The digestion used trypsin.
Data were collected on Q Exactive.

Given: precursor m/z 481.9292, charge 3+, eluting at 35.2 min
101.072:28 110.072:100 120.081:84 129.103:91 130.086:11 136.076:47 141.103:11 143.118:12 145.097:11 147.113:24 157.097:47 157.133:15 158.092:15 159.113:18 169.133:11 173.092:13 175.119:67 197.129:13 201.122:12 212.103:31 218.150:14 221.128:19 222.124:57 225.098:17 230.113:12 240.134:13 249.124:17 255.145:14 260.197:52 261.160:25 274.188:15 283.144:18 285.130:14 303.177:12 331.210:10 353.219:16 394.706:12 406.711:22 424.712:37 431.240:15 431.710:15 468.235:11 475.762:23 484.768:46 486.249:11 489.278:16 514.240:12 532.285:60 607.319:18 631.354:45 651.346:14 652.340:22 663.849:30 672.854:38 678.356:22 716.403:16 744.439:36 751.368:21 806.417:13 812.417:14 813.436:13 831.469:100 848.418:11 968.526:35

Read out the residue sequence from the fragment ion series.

The uncharged mass of the precursor at m/z 481.9292 (3+) is 1442.766 Da.

y series, read from the C-terminus, beginning at water plus a proton (19.018):
y1 175.119: +156.101 = R
y2 303.177: +128.058 = Q
y3 431.240: +128.063 = Q
y4 532.285: +101.045 = T
y5 631.354: +99.069 = V
y6 744.439: +113.085 = L/I
y7 831.469: +87.030 = S
y8 968.526: +137.057 = H
Going from the last y ion to the whole peptide (MH+): 475.25 = a gap of unknown composition

Result: {475.25}HSLVTQQR, incomplete where a mass is shown. L is written for L/I.

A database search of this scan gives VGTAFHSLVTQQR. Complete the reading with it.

475.25 = VGTAF (calculated 475.243)
Whole peptide: calculated 1442.763 Da, measured 1442.766.

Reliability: 0.99
Peak annotations: 831.469 y7, 110.072 H immonium, 129.103 a2, 120.081 F immonium, 175.119 y1, 532.285 y4, 157.097 b2, 484.768 y8²⁺, 631.354 y5, 672.854 y12²⁺, 744.439 y6, 968.526 y8, 212.103 int TQ-H2O, 663.849 y12-H2O²⁺, 101.072 Q immonium, 475.762 y8-H2O²⁺, 225.098 int HS, 158.092 y1-NH3, 431.240 y3, 240.134 b3-H2O, 173.092 int TA, 230.113 int TQ, 303.177 y2, 201.122 int SL, 145.097 int TA-CO